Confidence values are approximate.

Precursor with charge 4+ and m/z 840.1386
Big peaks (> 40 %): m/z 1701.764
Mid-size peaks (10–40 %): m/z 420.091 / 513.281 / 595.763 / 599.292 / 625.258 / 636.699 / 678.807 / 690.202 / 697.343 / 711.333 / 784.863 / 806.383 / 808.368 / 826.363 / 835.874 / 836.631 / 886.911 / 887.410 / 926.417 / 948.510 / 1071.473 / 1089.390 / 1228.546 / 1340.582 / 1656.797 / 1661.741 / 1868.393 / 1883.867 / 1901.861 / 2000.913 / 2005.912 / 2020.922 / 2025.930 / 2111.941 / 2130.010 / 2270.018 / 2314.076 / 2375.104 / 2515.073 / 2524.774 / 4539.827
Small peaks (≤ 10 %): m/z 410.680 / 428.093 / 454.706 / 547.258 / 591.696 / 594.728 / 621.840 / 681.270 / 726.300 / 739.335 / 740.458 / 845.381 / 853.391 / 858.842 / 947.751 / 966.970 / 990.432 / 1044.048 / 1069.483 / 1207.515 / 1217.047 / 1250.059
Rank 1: AHQ(deam)TGETVTGSGTQTQAGATQTVEQDSSHQTGR
Probability: 80%
Other candidates: another sequence or form, probability 20%
Measured neutral mass: 3356.525 Da
Marked peaks: 887.41 = y8 | 1701.76 = y16 | 886.91 = y17(2+) | 2130.01 = y20 | 2375.10 = y23 | 625.26 = b6 | 726.30 = b7 | 926.42 = b9 | 1228.55 = b13 | 678.81 = b14(2+) | 1883.87 = y18-17 | 2111.94 = y20-18 | 2270.02 = y22-18 | 454.71 = b9-18(2+) | 835.87 = p-17(4+)

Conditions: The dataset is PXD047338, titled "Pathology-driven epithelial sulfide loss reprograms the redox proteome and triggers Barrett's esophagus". Taxonomy: Homo sapiens. Sample conditions: material: esophageal biopsy. Digestion was done with trypsin. Instrument: timsTOF Pro 2.